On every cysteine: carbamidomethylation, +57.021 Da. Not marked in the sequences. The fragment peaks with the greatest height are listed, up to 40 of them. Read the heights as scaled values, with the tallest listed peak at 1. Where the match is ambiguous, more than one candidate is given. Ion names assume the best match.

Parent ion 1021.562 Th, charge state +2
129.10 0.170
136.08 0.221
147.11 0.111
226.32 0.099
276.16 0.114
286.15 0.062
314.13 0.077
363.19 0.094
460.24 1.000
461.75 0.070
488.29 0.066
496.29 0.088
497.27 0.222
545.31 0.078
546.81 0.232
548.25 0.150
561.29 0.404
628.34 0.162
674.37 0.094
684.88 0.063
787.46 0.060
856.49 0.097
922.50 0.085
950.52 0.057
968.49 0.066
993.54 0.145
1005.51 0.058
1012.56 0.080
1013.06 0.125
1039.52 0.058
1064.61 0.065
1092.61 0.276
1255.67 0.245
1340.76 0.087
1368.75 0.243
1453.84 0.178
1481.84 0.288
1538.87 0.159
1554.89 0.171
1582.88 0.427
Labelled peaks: {"147.11": "y1", "276.16": "y2", "363.19": "y3", "460.24": "y4", "561.29": "y5", "674.37": "y6", "787.46": "y7", "950.52": "y8", "286.15": "b2", "496.29": "b4", "922.50": "b8", "993.54": "b9", "497.27": "b9(2+)", "1092.61": "b10", "546.81": "b10(2+)", "1255.67": "b11", "628.34": "b11(2+)", "1368.75": "b12", "684.88": "b12(2+)", "1481.84": "b13", "1582.88": "b14", "129.10": "y1-18", "1064.61": "a10", "1340.76": "a12", "1453.84": "a13", "1554.89": "a14", "1012.56": "precursor-18(2+)", "1013.06": "precursor-17(2+)", "314.13": "internal-PSE", "136.08": "imm(Y)"}
Best hit: REPLPSLEAVYLITPSEK (confidence 99%)
Mods: none | Calculated monoisotopic mass: 2041.1096 Da | Matched intensity: 86% | Cleavages seen: 12 of 17 | Organism: Rattus norvegicus | Measured neutral mass: 2041.109 Da | Order not shown by the fragments: R1-E2, P3-L4, P5-E8
Further peaks fit a co-eluting peptide: LATGSDDNCAAFFEGPPFK (2+, m/z 1022.46): y4 488.29, y5 545.31, y8 968.49, y9 1039.52

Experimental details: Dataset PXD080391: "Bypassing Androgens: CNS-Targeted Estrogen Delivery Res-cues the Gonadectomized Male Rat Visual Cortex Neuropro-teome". Sampled organism(s): Rattus norvegicus. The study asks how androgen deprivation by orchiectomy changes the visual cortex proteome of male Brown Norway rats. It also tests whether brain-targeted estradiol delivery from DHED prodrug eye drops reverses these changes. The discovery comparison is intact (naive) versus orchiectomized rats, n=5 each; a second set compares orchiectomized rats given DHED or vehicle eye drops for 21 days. Digestion of the proteins employed trypsin. MS instrument: Orbitrap Exploris 480.